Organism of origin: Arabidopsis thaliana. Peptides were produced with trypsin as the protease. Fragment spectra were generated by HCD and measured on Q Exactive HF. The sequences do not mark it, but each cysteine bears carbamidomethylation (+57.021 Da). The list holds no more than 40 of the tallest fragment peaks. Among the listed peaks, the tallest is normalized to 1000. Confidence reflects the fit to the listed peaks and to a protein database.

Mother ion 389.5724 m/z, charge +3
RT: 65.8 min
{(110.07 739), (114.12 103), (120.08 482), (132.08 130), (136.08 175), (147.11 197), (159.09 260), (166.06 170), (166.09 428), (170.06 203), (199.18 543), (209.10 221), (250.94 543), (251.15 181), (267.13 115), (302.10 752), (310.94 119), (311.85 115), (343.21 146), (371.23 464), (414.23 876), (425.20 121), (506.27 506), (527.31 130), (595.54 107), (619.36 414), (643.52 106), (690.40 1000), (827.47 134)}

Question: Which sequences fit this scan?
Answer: ILIHALYAPR
Probability correct: 0.99
Lower-ranked matches: none

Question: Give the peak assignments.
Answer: 110.07 -> imm. H; 136.08 -> imm. Y; 199.18 -> a2; 209.10 -> int(HA); 251.15 -> int(IH); 343.21 -> y3; 414.23 -> y7^2; 506.27 -> y4; 527.31 -> y9^2; 619.36 -> y5; 690.40 -> y6

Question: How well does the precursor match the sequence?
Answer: Theory gives m/z 389.5730; the error is then -1.5 ppm.

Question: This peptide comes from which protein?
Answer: Nucleoporin (AXX17_At4g44080, A0A178UWW7), residues 149 to 158 (not unique: other genes encoding it, 3).